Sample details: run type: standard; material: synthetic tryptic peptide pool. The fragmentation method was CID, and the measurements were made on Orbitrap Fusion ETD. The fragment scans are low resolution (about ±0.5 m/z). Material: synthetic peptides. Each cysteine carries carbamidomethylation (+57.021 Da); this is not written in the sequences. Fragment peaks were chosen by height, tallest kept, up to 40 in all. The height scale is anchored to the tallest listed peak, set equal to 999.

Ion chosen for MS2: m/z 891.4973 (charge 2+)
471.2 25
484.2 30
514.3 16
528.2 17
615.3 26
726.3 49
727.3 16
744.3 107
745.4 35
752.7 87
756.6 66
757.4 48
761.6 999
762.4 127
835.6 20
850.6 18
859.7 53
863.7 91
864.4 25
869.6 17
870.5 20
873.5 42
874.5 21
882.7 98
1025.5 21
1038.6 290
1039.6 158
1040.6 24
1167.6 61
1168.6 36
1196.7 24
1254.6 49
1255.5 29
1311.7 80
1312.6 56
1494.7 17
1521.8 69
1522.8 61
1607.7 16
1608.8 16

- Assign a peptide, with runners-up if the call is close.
  M(ox)LPLGSEPALNELLLR
P(correct): 99%

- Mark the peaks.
  b4 (471.2), y4 (514.3), b5 (528.2), b6 (615.3), b7-H2O (726.3), b7 (744.3), b7 iso1 (745.4), y14-H2O 2+ (752.7), y6 (757.4), y14 2+ (761.6), y7 (870.5), precursor-H2O 2+ (882.7), b10 (1025.5), y9 (1038.6), y9 iso1 (1039.6), y10 (1167.6), y10 iso1 (1168.6), y11 (1254.6), y11 iso1 (1255.5), y12 (1311.7), y12 iso1 (1312.6), y14 (1521.8), y14 iso1 (1522.8)

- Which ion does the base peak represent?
  That peak, m/z 761.6, is y14 2+: the last 14 residues (PLGSEPALNELLLR), charge 2+.

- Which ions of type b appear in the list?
  b4, b5, b6, b7 and b10.